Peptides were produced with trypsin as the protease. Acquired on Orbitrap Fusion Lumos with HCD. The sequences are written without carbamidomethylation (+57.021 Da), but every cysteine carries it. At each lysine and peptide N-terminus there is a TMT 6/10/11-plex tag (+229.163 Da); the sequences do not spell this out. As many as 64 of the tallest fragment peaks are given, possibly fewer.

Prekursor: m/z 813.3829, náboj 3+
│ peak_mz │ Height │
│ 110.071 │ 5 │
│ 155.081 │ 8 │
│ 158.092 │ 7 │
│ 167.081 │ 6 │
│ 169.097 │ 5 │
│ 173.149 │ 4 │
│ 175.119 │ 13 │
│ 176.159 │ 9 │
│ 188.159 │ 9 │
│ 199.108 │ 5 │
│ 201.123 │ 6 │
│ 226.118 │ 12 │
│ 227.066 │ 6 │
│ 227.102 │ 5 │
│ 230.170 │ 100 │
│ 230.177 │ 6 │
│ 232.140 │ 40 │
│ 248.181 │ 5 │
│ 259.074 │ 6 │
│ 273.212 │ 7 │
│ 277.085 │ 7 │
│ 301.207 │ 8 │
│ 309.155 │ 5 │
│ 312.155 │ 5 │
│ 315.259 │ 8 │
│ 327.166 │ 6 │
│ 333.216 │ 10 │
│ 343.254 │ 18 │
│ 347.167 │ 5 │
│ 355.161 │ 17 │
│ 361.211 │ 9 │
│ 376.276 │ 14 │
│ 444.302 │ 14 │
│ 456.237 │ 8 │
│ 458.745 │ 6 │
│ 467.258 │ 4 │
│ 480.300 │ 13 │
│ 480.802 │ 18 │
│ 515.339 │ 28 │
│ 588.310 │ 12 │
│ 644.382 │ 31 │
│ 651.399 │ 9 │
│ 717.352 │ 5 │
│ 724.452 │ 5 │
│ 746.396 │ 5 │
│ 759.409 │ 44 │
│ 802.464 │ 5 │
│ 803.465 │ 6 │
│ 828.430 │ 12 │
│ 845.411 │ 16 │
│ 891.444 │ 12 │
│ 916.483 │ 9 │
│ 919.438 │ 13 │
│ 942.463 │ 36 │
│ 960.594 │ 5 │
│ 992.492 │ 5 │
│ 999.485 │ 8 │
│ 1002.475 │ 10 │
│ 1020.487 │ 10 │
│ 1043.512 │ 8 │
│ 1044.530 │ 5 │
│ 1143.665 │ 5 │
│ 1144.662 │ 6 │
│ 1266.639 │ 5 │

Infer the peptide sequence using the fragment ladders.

The neutral mass calculated from the precursor m/z 813.3829 and charge 3+ is 2437.127 Da.

Starting from water plus a proton (19.018), the y series reads from the C-terminus:
y1 175.119: +156.101 = R
y2 232.140: +57.021 = G
y3 347.167: +115.027 = D
y5 588.310: +241.143 = maybe L/I + Q; order not shown
y6 717.352: +129.042 = E
y ion 845.411: +128.059 = maybe Q, or A + G; order not shown
y ion 942.463: +97.052 = P
y ion 1043.512: +101.049 = T
Last y ion to whole peptide (MH+): 1394.62 = a gap of unknown composition

b ladder, read from the N-terminal end, beginning with a proton (1.007):
b1 343.254: +342.247 = L/I with the terminal +229.16
b2 444.302: +101.048 = T
b3 515.339: +71.037 = A
b4 644.382: +129.043 = E
b5 759.409: +115.027 = D
b6 919.438: +160.029 = C(+57.02)
b7 1020.487: +101.049 = T

Across the two ladders, b 1020.487 to the complement of y 1043.512: 375.14 = a gap of unknown composition

These singly charged ions give only part of the sequence: LTAEDCT<gap 375.14>TP<gap 128.059>E<gap 241.143>DGR. Any L could be I.

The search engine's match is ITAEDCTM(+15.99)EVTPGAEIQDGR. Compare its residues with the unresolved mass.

Gap 375.14 -> M(+15.99)EV (375.146)
Gap 128.059 -> GA (128.059)
Gap 241.143 -> IQ (241.143)
Its calculated mass is 2437.130 Da, and the precursor gives 2437.127.

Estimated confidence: 0.99
Ion assignments:
ion	m/z
cleaved tag	230.170
b5	759.409
y2	232.140
y9	942.463
b4	644.382
b3	515.339
b1	343.254
internal PGAE	355.161
y8	845.411
b2	444.302
b6	919.438
y1	175.119
internal PGA	226.118
y5	588.310
a6	891.444
b7-H2O	1002.475
b7	1020.487
internal PG	155.081
y10	1043.512
a1	315.259
internal M(+15.99)E	277.085
y1-NH3	158.092
internal TPGA	327.166
internal VT	201.123
internal M(+15.99)E-H2O	259.074
internal TP	199.108
a7	992.492
y3	347.167
y6	717.352